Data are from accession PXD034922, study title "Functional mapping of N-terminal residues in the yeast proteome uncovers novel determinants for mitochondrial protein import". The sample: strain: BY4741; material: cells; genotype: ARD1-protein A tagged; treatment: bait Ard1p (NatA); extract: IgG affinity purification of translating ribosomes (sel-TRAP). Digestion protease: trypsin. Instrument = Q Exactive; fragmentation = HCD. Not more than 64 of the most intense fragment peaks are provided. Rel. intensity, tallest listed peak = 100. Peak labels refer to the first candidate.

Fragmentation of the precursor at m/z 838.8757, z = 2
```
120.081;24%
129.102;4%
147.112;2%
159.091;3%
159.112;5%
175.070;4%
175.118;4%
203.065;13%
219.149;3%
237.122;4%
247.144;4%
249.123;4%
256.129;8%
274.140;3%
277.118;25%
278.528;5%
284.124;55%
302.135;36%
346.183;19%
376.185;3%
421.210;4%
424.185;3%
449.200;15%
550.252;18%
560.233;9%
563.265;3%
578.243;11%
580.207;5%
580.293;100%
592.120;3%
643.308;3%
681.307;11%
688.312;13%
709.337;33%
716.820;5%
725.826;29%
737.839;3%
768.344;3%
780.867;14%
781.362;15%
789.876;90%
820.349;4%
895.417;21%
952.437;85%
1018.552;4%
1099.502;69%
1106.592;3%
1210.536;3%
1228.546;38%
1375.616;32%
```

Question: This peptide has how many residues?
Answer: Number of residues: 14.

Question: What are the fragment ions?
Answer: y1 at 175.118, y3 at 346.183, y5 at 580.293, y6 at 709.337, y7 at 895.417, y8 at 952.437, y9 at 1099.502, y9(2+) at 550.252, y10 at 1228.546, y11 at 1375.616, y11(2+) at 688.312, y12(2+) at 737.839, y13(2+) at 781.362, b2 at 203.065, b3 at 302.135, b4 at 449.200, b5 at 578.243, y5-17 at 563.265, y10-18 at 1210.536, b3-18 at 284.124, b5-18 at 560.233, a2 at 175.070, a3 at 274.140, a4 at 421.210, int(VF-28) at 219.149, int(VF) at 247.144, int(FE-28) at 249.123, int(FE) at 277.118, int(VFE) at 376.185, int(FEF) at 424.185, F immonium at 120.081, W immonium at 159.091

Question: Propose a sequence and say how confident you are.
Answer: DSVFEFGWEPHGNR 0.99

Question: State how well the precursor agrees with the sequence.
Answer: Using the theoretical m/z of 838.8762, one obtains an error of -0.6 ppm.